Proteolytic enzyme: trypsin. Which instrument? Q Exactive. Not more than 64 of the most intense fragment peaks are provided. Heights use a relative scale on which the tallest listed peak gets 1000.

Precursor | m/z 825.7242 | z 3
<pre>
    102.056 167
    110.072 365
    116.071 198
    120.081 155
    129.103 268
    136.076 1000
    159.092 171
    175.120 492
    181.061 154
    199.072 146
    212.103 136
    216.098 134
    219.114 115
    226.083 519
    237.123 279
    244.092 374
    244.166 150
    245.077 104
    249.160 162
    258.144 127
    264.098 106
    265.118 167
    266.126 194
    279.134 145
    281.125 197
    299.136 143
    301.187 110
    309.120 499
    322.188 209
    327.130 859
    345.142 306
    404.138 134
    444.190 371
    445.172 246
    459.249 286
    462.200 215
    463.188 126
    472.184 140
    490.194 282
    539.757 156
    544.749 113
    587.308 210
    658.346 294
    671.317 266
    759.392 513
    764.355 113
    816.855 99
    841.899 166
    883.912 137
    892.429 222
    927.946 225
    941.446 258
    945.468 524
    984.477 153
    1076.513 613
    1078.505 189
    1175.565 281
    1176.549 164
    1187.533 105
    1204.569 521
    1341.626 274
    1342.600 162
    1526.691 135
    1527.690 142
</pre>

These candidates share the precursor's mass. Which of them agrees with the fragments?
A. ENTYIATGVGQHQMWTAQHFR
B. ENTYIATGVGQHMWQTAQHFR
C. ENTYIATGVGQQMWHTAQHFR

Answer: A
Matching b and y ions: 18 for A, 16 for B and 15 for C.

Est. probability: 99%
Peak annotations: a1 (102.056) | imm H (110.072) | imm F (120.081) | imm Y (136.076) | imm W (159.092) | y1 (175.120) | a2 (216.098) | b2-H2O (226.083) | internal TY-CO (237.123) | b2 (244.092) | internal TGV (258.144) | internal TY (265.118) | internal QH (266.126) | y2 (322.188) | b3-H2O (327.130) | b3 (345.142) | y3 (459.249) | b4-H2O (490.194) | y4 (587.308) | y5 (658.346) | y10 2+ (671.317) | y6 (759.392) | y14 2+ (841.899) | y15-NH3 2+ (883.912) | y15 2+ (892.429) | y16 2+ (927.946) | y7 (945.468) | y17 2+ (984.477) | y8 (1076.513) | y9-NH3 (1187.533) | y9 (1204.569) | y10 (1341.626) | y12 (1526.691) | y12 isotope (1527.690)